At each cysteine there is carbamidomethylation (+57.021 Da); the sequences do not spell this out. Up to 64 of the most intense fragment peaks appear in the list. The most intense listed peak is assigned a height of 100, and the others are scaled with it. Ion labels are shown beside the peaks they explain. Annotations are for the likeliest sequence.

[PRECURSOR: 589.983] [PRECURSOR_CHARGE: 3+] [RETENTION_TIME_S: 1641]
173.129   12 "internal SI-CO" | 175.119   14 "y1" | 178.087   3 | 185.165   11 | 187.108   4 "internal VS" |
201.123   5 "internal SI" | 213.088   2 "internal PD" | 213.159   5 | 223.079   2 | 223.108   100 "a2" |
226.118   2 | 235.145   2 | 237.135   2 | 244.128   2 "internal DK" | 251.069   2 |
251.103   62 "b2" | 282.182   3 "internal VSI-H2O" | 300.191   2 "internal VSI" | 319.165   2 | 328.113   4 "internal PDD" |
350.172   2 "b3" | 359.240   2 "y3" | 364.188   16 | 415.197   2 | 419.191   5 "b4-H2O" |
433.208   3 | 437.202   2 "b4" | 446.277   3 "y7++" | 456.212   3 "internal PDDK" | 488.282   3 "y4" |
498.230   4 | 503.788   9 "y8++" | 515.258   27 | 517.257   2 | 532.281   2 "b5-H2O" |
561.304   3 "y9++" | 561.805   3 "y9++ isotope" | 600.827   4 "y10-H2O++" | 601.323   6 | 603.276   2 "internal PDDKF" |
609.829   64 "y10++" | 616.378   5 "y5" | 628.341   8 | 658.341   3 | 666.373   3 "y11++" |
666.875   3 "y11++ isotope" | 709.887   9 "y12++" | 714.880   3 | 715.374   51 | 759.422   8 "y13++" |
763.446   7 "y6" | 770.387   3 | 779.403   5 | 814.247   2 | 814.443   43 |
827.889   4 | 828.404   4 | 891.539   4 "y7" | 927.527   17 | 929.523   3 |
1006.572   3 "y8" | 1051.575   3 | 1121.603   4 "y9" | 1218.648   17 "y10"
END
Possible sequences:
1. SYVSIPDDKFKEALR	0.99
Calculated monoisotopic mass: 1766.9203 Da; Share of listed intensity explained: 61%; Order not fixed by the main ion series: S1-Y2, A13-L14

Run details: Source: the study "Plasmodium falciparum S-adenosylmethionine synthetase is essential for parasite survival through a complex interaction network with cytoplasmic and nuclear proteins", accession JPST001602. Conditions of this sample: organism: Plasmodium falciparum; strain: NF54; extract: streptavidin pull-down of biotinylated proteins; method: nanoLC-MS/MS Orbitrap Exploris 480 DDA positive mode. The proteins had been digested by trypsin. Method used for fragmentation: HCD.